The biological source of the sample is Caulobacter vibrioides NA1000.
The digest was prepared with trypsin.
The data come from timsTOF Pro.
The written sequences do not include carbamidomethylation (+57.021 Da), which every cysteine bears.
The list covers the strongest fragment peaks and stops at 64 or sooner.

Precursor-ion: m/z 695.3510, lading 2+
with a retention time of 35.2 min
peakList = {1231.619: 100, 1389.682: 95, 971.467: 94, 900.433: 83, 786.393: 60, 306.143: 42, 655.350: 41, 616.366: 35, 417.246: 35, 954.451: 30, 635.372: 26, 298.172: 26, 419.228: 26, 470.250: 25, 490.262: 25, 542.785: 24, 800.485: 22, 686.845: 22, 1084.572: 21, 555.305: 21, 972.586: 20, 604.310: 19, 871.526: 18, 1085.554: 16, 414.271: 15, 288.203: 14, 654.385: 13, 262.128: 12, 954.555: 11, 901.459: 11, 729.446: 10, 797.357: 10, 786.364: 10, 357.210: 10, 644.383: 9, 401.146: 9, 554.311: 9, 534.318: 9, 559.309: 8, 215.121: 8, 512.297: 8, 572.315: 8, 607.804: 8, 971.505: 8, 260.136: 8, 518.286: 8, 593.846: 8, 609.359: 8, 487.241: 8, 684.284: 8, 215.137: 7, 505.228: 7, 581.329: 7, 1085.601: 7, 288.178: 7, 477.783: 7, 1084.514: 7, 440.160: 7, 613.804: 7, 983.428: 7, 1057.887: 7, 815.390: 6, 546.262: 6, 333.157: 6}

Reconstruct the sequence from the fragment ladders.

The precursor at m/z 695.3510, charge 2+, has a neutral mass of 1388.687 Da.

y ladder as read from the C-terminus, with water plus a proton (19.018) as the base:
y2 288.203: +269.185 = perhaps L/I + R (order unknown)
y3 417.246: +129.043 = E
y4 554.311: +137.065 = H
y5 655.350: +101.039 = T
y6 786.393: +131.043 = M
y7 900.433: +114.040 = N
y8 971.467: +71.034 = A
y10 1231.619: +260.152 = perhaps F + L/I (order unknown)
Gap between the last y ion and the whole peptide (MH+): 158.08 = perhaps A + S, or G + T (order unknown)

With a proton (1.007) as the starting point, the b ladder from the N-terminus reads:
b ion 306.143: +305.136 = unidentified residues
b ion 419.228: +113.085 = L/I
b ion 490.262: +71.034 = A
b ion 604.310: +114.048 = N

Joining the ladders at b 306.143 and y 1231.619: 147.06 = F

That gives <158.08>FLANMTHE<269.185>; these steps do not settle the rest. Mass does not tell L from I, so L stands for either.

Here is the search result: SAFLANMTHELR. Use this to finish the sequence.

The gap of 158.08 is SA, calculated 158.069.
The gap of 269.185 is LR, calculated 269.185.
Its calculated mass is 1388.687 Da, and the precursor gives 1388.687.

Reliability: high, 99%
Annotated peaks:
* 1231.619 = y10
* 971.467 = y8
* 900.433 = y7
* 786.393 = y6
* 306.143 = b3
* 655.350 = y5
* 417.246 = y3
* 954.451 = y8-NH3
* 419.228 = b4
* 490.262 = b5
* 542.785 = y9 2+
* 686.845 = parent-NH3 2+
* 1084.572 = y9
* 604.310 = b6
* 288.203 = y2
* 554.311 = y4
* 607.804 = y10-NH3 2+